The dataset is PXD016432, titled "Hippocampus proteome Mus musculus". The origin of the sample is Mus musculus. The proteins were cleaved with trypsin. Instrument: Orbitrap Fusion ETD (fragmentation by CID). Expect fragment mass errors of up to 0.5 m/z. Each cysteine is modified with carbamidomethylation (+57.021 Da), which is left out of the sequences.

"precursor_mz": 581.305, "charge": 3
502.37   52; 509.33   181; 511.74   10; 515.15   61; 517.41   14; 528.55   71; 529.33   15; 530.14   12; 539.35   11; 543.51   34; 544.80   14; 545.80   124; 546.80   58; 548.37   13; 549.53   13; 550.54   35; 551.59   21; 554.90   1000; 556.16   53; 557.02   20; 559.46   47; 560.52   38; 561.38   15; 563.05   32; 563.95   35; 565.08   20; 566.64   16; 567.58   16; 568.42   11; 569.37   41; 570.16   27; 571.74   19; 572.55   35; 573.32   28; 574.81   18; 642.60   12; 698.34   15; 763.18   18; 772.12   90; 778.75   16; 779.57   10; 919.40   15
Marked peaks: none made
Top hit: no confident match